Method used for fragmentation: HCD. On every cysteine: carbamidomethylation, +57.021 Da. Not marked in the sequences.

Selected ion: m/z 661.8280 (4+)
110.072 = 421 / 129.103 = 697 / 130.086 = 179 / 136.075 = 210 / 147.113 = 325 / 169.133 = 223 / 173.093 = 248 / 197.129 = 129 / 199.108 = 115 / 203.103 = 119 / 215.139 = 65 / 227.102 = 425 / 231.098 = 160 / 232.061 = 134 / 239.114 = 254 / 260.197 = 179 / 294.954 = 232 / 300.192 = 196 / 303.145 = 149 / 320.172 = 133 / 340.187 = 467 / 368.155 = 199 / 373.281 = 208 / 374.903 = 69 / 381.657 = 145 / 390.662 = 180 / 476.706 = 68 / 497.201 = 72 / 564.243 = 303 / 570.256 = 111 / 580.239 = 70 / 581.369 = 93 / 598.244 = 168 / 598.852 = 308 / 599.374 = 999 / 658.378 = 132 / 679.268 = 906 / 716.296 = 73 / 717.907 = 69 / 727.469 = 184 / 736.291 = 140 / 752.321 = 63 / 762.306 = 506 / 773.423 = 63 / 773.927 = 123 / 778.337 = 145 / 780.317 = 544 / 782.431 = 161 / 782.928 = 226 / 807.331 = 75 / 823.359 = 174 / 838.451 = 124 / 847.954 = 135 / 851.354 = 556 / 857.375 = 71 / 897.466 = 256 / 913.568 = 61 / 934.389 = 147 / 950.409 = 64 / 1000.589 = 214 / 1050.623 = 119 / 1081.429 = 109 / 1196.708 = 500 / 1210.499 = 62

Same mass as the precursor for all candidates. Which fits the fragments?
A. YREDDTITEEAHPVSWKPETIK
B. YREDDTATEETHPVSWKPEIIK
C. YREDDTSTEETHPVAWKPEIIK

Option B: YREDDTATEETHPVSWKPEIIK. Looking at matched b and y ions, we get 7 for A, 20 for B and 12 for C.

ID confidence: 99%
Fragment annotation:
147.113,y1+ +K
260.197,y2+ +I
373.281,y3+ +I
599.374,y5+ +PE
300.192,y5++
727.469,y6+ +K
1000.589,y8+ +SW
1196.708,y10+ +PV
598.852,y10++
717.907,y12++ +TH
782.431,y13++ +E
897.466,y15++ +TE
320.172,b2+ +YR
564.243,b4+ +ED
679.268,b5+ +D
780.317,b6+ +T
390.662,b6++
851.354,b7+ +A
476.706,b8++ +T
1210.499,b10+ +EE
129.103,y1-H2O+
130.086,y1-NH3+
581.369,y5-H2O+
658.378,y11-H2O++
773.423,y13-H2O++
773.927,y13-NH3++
303.145,b2-NH3+
762.306,b6-H2O+
381.657,b6-H2O++
934.389,b8-H2O+
716.296,b12-NH3++
857.375,b15-H2O++
950.409,b16-H2O++
752.321,a6+
823.359,a7+
169.133,int. PV-CO
173.093,int. TA
197.129,int. PV
199.108,int. PE-CO
203.103,int. TE-CO
227.102,int. PE
231.098,int. TE
239.114,int. TH
340.187,int. PEI
368.155,int. ETH
497.201,int. EETH
110.072,imm. H
136.075,imm. Y
782.928,y13++ isotope